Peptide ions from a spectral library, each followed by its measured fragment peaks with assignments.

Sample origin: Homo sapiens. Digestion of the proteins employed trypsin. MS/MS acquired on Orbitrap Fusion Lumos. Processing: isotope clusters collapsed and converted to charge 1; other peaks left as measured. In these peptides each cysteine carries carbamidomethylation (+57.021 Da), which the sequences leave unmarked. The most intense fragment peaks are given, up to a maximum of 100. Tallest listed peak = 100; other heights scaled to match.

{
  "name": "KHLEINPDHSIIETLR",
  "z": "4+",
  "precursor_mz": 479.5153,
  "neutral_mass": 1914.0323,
  "peakList": [[173.128, 17, "int(SI-CO)"], [175.118, 51, "y1+"], [177.112, 13], [194.750, 13], [201.124, 14, "int(SI)"], [210.025, 18], [244.938, 12], [251.102, 53], [285.232, 15], [288.200, 19, "y2+"], [297.191, 17], [369.700, 14], [389.250, 42, "y3+"], [413.746, 22], [417.247, 25], [462.288, 54], [484.777, 22, "y8++"], [485.284, 28], [490.271, 16, "b4-H2O+"], [508.282, 23, "b4+"], [515.339, 15], [518.294, 100, "y4+"], [530.331, 52], [539.761, 16], [542.784, 17, "b9++"], [568.777, 18], [572.293, 16], [577.291, 27, "b10-H2O++"], [581.815, 30, "y10-H2O++"], [586.297, 30, "b10++"], [631.374, 44, "y5+"], [679.399, 42], [686.418, 49], [744.449, 24, "y6+"], [831.495, 36, "y7+"], [1180.633, 50, "y10+"]]
}
Confidence: 99%